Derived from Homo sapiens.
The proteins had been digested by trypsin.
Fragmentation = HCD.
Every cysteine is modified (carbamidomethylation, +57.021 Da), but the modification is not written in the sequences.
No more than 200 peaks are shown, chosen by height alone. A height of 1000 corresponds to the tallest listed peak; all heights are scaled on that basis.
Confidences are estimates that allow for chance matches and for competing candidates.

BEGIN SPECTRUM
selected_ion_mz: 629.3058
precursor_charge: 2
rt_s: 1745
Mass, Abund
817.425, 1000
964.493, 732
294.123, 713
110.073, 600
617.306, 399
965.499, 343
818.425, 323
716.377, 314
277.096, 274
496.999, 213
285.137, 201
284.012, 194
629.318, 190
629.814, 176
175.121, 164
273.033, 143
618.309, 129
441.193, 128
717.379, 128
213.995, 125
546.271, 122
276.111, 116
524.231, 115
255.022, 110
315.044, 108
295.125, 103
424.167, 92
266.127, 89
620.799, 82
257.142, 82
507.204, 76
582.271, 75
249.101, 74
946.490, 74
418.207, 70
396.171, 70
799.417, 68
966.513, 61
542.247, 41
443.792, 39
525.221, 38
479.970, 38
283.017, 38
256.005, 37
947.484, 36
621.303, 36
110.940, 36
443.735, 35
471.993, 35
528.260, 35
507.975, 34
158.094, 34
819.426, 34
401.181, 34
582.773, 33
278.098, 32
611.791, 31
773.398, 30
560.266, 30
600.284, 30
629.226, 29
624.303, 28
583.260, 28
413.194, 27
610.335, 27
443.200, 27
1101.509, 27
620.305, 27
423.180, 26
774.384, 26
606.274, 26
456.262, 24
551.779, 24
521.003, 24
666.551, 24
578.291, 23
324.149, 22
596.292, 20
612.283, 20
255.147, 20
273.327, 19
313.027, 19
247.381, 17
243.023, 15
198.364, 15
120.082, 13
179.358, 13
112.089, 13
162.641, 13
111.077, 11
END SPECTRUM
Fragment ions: y1+ at 175.121, y3+ at 418.207, y4+ at 546.271, y5+ at 617.306, y6+ at 716.377, y7+ at 817.425, y8+ at 964.493, b2+ at 294.123, b3+ at 441.193, b9++ at 542.247, y1-NH3+ at 158.094, y3-NH3+ at 401.181, y4-H2O+ at 528.260, y5-NH3+ at 600.284, y7-H2O+ at 799.417, y8-H2O+ at 946.490, b2-H2O+ at 276.111, b2-NH3+ at 277.096, b3-H2O+ at 423.180, b3-NH3+ at 424.167, b4-H2O+ at 524.231, b4-NH3+ at 525.221, a2+ at 266.127, a3+ at 413.194, precursor-H2O++ at 620.305, precursor-NH3++ at 620.799, internal HF-CO at 257.142, internal HF at 285.137, imm. H at 110.073, imm. R-NH3 at 112.089, imm. F at 120.082, imm. H isotope at 111.077, b2-NH3+ isotope at 278.098, b2+ isotope at 295.125, y5+ isotope at 618.309, precursor-NH3++ isotope at 621.303, y6+ isotope at 717.379, y7+ isotope at 818.425, y7+ 2nd isotope at 819.426, y8+ isotope at 965.499
First choice: [+42.0106]-NHFTVAQNER 99%
PTMs: acetylation on the N-terminus
Backbone bonds with an ion: 7 of 9
Measured neutral mass: 1256.597 Da
Residues whose order the peaks leave open: N1-H2, N8-E9